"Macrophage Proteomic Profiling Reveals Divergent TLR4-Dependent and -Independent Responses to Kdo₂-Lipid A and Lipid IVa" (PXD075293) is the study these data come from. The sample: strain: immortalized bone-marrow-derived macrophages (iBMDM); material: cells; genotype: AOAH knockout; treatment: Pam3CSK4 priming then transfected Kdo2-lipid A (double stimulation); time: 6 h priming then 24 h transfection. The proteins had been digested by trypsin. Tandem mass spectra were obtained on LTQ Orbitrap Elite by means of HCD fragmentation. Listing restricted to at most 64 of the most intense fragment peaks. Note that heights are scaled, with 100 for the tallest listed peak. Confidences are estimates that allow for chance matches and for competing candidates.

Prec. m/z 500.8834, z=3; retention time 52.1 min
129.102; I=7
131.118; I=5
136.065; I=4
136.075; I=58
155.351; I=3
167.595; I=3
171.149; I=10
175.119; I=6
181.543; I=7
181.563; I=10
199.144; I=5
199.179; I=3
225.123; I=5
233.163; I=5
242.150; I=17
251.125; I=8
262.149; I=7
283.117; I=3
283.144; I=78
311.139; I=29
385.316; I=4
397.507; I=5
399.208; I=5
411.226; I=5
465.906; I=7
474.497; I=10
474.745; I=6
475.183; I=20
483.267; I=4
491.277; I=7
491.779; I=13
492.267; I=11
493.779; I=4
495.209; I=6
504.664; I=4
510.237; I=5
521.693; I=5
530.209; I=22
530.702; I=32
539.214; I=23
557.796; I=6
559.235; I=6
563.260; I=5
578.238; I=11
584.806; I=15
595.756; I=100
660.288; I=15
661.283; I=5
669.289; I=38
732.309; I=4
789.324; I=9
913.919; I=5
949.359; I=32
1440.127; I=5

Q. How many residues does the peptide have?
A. Peptide length = 11 residues.

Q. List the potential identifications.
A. YFLQC[+57.0215]ETC[+57.0215]HSR
Estimated confidence: 0.99

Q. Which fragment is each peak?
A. 136.075 (Y immonium); 175.119 (y1); 242.150 (internal LQ); 262.149 (y2); 283.144 (a2); 311.139 (b2); 397.507 (y9+++); 399.208 (y3); 475.183 (y7++); 495.209 (precursor-NH3+++); 530.209 (y8-H2O++); 530.702 (y8-NH3++); 539.214 (y8++); 559.235 (y4); 595.756 (y9++); 660.288 (y5); 669.289 (y10++); 789.324 (y6); 949.359 (y7)